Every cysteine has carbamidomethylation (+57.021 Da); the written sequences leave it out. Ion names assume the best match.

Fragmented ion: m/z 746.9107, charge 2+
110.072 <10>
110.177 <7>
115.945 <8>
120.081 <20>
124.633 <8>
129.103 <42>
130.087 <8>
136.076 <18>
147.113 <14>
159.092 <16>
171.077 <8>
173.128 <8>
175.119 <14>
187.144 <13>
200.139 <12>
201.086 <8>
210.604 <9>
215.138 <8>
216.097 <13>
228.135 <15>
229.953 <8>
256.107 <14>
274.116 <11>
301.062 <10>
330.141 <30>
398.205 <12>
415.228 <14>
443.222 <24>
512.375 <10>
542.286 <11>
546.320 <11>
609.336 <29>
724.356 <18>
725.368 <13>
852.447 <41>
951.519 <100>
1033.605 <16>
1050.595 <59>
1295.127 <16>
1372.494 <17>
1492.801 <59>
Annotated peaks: 120.081 (Imm-F) | 175.119 (y1) | 200.139 (int NI-CO) | 216.097 (b3) | 228.135 (int NI) | 330.141 (b4) | 415.228 (a5) | 443.222 (b5) | 542.286 (b6) | 609.336 (y5) | 724.356 (y6) | 852.447 (y7) | 951.519 (y8) | 1050.595 (y9) | 1492.801 (parent)
Call: SGANIVVKDLSSFR (confidence 99%)
Calculated mass: 1491.8045 Da
Mass error: +1.5 ppm
From protein: Glycerol-1-phosphatase (RHR2, Q5A7M9)
Location: 211-224
Neutral mass: 1491.807 Da
Stretches of unproven order: S1-A3, L10-F13

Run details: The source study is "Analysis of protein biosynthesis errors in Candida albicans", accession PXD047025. Organism: Candida albicans. Experimental condition: strain: T0; genotype: wild type; material: cells; medium: YPD; time: exponential phase (OD 1.0-1.5). The protein sample was treated with trypsin for digestion. Spectra from Q Exactive.